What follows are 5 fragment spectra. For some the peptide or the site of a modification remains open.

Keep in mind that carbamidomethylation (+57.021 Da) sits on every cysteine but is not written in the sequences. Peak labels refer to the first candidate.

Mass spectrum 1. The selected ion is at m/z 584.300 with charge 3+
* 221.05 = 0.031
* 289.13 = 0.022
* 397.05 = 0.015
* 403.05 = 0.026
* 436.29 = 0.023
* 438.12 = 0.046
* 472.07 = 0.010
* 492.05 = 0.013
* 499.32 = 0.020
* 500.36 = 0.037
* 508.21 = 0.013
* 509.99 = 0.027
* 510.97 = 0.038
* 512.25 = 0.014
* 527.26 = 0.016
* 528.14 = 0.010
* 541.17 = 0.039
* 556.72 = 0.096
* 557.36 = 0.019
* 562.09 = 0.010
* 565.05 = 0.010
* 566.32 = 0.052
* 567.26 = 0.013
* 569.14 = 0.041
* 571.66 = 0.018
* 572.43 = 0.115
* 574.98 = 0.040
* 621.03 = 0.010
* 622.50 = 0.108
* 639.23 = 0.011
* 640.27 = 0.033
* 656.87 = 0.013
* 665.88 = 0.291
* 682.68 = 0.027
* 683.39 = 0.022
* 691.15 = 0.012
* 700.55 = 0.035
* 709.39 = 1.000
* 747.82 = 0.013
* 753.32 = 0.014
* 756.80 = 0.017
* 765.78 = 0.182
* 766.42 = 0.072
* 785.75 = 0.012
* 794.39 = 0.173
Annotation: 436.29 = y7^2+; 500.36 = y8^2+ +Q; 556.72 = y9^2+ +I; 622.50 = y10^2+ +M; 665.88 = y11^2+ +S; 709.39 = y12^2+ +S; 765.78 = y13^2+ +I; 794.39 = y14^2+ +G; 221.05 = b2 +YG
Peptide: YGISSMIQSQEK(+6.02)PDR(+6.02) [confident, 99%]

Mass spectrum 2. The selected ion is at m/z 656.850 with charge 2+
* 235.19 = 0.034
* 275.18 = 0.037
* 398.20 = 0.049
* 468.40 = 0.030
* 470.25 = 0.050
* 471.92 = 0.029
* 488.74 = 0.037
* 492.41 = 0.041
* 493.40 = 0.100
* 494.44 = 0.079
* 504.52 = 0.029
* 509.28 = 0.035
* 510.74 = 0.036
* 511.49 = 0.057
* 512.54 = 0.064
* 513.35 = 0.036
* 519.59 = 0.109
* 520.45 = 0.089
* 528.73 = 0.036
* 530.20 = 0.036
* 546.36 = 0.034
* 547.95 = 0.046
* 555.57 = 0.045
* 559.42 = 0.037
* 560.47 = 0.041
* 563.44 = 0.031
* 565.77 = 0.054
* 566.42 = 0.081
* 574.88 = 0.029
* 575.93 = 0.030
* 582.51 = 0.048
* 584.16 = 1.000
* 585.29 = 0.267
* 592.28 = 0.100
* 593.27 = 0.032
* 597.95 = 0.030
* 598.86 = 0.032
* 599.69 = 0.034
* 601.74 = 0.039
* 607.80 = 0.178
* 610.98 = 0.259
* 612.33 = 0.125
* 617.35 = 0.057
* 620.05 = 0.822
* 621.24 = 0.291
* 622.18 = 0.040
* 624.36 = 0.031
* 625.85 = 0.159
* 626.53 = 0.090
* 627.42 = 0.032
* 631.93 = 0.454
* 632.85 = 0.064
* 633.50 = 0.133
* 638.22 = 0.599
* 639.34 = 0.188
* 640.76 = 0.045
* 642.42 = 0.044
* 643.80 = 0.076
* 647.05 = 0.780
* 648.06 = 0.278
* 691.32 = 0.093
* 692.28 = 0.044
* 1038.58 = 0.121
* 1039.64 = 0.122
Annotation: 493.40 = y5; 592.28 = y6 +V; 691.32 = y7 +V; 1038.58 = y10 +PHI; 275.18 = b2 +NC; 509.28 = b4 +PH; 593.27 = y6 M+1; 692.28 = y7 M+1
Peptide: NCPHIVVGTPGR(+6.02) [unlikely, 35%] or something unlisted [likely, 65%]

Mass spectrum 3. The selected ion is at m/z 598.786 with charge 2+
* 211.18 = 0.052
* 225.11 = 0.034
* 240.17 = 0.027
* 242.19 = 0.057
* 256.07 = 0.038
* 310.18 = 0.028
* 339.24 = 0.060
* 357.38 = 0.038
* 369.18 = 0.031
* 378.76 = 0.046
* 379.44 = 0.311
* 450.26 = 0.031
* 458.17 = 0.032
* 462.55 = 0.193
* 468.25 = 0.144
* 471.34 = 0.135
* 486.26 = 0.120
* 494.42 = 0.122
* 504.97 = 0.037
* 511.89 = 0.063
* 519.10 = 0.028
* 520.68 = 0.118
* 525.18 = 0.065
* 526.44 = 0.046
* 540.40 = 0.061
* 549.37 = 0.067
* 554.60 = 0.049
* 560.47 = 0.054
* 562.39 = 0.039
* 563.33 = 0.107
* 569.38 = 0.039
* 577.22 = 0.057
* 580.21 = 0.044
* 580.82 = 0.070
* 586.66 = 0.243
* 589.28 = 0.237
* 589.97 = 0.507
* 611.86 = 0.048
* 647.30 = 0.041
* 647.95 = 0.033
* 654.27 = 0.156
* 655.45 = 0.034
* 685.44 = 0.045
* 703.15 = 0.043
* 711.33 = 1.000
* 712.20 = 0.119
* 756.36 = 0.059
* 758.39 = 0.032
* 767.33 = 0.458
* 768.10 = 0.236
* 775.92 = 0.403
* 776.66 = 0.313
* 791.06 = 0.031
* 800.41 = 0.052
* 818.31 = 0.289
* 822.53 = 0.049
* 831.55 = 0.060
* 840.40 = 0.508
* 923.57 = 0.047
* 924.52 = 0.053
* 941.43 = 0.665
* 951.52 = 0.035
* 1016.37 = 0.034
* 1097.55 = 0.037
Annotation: 379.44 = y3 +PTR(+6.02); 494.42 = y4 +D; 654.27 = y5 +C; 711.33 = y6 +G; 840.40 = y7 +E; 941.43 = y8 +T; 471.34 = y8^2+; 520.68 = y9^2+ +V; 1097.55 = y10 +G; 549.37 = y10^2+; 486.26 = b5; 818.31 = b8 +GCD; 1016.37 = b10 +PT; 339.24 = b4-18; 468.25 = b5-18; 800.41 = b8-18; 589.97 = prec-18^2+; 655.45 = y5 M+1; 712.20 = y6 M+1
Peptide: VGVTEGCDPTR(+6.02) [confident, 99%]

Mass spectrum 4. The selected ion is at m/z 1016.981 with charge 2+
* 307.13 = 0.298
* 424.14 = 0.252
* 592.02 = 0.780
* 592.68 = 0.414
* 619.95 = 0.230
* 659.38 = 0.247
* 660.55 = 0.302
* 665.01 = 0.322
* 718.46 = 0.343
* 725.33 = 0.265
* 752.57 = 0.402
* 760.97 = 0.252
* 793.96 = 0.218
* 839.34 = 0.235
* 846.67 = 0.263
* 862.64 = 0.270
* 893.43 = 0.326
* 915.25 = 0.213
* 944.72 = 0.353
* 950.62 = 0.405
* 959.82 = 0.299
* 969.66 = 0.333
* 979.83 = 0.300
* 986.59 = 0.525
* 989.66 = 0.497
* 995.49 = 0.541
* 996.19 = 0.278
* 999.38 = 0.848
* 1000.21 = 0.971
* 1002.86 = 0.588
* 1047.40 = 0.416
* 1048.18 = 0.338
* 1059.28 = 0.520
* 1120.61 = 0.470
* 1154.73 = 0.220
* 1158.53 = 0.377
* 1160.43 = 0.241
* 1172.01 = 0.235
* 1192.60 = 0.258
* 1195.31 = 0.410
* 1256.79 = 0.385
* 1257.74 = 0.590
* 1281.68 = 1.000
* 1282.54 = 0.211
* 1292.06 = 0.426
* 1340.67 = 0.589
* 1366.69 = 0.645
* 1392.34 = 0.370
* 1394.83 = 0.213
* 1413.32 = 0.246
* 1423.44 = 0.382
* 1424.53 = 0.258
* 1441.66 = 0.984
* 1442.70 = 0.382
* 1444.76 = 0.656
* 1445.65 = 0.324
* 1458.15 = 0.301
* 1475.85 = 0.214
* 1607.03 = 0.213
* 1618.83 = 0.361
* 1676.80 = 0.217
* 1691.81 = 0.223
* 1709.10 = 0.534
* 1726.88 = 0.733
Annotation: 307.13 = y3 +PGK(+6.02); 1047.40 = y9; 1281.68 = y11 +SF; 1444.76 = y12 +Y; 915.25 = y16^2+; 752.57 = b7; 839.34 = b8 +S; 986.59 = b9 +F; 1441.66 = b12 +EYY; 1726.88 = b15 +PST; 979.83 = y17-18^2+; 1282.54 = y11 M+1; 1442.70 = b12 M+1; 1445.65 = y12 M+1
Peptide: GFLDGVYSFEYYPSTPGK(+6.02) [likely, 80%] or something unlisted [unlikely, 20%]

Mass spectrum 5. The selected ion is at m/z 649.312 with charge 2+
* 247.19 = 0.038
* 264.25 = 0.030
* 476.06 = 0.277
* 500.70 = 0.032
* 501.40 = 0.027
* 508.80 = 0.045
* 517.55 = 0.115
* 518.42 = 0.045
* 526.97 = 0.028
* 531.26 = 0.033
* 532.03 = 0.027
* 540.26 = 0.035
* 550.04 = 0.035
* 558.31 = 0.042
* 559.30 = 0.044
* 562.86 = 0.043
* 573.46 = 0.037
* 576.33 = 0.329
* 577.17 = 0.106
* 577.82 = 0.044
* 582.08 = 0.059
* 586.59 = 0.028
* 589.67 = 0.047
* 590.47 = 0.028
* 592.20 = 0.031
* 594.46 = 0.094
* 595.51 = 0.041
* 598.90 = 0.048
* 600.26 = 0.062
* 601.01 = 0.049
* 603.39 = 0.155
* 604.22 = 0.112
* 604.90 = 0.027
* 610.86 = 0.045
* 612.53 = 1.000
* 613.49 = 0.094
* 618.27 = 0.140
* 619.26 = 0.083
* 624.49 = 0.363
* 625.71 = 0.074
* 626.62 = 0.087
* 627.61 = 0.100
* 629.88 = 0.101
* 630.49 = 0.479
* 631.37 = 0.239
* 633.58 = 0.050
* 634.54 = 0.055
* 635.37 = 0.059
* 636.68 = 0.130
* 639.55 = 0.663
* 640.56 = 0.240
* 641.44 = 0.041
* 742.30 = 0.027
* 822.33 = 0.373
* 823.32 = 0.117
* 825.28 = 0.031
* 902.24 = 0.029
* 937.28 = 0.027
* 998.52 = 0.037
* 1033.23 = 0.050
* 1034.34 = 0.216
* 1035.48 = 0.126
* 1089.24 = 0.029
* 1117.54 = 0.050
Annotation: 822.33 = y6; 1034.34 = y8 +PD; 517.55 = y8^2+; 598.90 = y9^2+ +R(+6.02); 264.25 = b2 +TR(+6.02); 476.06 = b4 +PD; 1117.54 = b9; 247.19 = b2-17; 823.32 = y6 M+1; 1035.48 = y8 M+1
Peptide: TR(+6.02)PDGNCFYR(+6.02) [confident, 98%]

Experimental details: Biological source: Mus musculus. Digest: trypsin. Recorded on LTQ Orbitrap. Fragment m/z values are accurate only to about 0.5.